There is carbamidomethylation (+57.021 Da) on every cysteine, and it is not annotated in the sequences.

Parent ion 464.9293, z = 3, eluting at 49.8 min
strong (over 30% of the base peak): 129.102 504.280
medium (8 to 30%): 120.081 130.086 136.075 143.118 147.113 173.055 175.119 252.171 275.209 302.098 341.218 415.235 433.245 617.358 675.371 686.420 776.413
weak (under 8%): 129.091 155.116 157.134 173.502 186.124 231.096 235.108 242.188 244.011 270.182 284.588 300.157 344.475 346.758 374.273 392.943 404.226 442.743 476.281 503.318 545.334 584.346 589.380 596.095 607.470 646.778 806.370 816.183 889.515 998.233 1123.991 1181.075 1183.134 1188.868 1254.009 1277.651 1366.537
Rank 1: [+27.9949]-LKYALTGDEVKK
Certainty: good
Other candidates: none found
Modifications: formylation on the N-terminus | Formula: C63H105N15O20 | Mass error: +0.0 ppm | Bonds covered: 9 of 11 | Observed mass: 1391.766 Da | Residues whose order the peaks leave open: L1-K2, G7-D8
Labelled peaks: 129.102: y(1)-H2O, 130.086: y(1)-NH3, 136.075: imm Y, 147.113: y(1), 242.188: a(2), 252.171: b(2)-H2O, 270.182: b(2), 275.209: y(2), 302.098: int. GDE, 374.273: y(3), 415.235: b(3)-H2O, 433.245: b(3), 503.318: y(4), 504.280: b(4), 617.358: b(5), 675.371: y(6), 776.413: y(7)

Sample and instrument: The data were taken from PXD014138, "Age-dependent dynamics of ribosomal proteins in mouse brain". In terms of species, the sample is from Mus musculus. Recorded for this sample: strain: CD-1 IGS. For digestion, trypsin was used. Measured on Orbitrap Fusion.